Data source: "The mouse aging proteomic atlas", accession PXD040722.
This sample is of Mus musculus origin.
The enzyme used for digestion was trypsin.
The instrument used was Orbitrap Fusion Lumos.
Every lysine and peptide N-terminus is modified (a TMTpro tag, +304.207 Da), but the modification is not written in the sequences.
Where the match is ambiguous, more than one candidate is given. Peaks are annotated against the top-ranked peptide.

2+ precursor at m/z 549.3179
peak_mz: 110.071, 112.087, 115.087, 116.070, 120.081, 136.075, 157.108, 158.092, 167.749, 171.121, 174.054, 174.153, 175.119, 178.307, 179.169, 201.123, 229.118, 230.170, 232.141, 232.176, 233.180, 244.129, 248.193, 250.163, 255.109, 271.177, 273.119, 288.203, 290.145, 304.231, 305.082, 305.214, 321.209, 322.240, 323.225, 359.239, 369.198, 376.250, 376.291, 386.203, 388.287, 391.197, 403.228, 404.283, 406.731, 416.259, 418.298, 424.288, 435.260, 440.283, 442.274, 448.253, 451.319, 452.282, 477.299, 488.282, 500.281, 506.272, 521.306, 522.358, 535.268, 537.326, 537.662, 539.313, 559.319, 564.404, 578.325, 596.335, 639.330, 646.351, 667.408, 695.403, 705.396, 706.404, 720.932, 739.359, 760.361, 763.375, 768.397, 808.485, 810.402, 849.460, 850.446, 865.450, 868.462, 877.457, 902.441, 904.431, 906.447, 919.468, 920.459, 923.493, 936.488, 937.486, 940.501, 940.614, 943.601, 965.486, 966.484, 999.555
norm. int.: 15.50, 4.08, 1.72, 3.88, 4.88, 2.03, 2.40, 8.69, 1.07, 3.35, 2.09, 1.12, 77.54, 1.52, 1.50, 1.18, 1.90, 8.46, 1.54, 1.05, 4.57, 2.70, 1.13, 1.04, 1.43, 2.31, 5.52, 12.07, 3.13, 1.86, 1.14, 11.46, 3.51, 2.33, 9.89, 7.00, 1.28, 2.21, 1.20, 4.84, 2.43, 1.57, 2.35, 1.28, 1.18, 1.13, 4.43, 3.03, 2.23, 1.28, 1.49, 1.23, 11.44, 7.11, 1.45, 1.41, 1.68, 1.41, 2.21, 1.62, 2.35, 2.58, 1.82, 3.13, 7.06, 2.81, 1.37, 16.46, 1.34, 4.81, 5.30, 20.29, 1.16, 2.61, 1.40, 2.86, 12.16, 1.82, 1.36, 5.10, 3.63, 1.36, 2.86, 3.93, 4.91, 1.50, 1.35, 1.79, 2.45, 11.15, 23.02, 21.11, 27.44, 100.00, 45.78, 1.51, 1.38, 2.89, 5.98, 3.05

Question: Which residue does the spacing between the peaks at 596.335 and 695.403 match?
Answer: Delta = 99.068; match: valine (V) (residue mass 99.068).

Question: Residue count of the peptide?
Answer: A total of 7 residues.

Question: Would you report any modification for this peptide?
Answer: No.

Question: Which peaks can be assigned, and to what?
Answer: 112.087 (immonium R-NH3); 120.081 (immonium F); 157.108 (y1-H2O+); 158.092 (y1-NH3+); 175.119 (y1+); 244.129 (SGV internal); 273.119 (y2-NH3+); 290.145 (y2+); 305.214 (cleaved tag); 386.203 (y3-NH3+); 403.228 (y3+); 424.288 (a1+); 452.282 (b1+); 521.306 (b2-H2O+); 539.313 (b2+); 559.319 (y5+); 578.325 (b3-H2O+); 596.335 (b3+); 646.351 (y6+); 667.408 (a4+); 695.403 (b4+); 808.485 (b5+)

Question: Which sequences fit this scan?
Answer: FSGVLDR
Posterior probability: 0.99
Other contenders: none found

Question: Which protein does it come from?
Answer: Immunoglobulin kappa chain variable 1-122 (Igkv1-122, A0A140T8M9), residues 79 to 85.

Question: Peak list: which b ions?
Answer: b1, b2, b3, b4 and b5.

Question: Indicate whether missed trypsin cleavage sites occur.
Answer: Missed sites: 0.

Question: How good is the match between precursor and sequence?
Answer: Theoretical m/z 549.3174; mass error +1.0 ppm.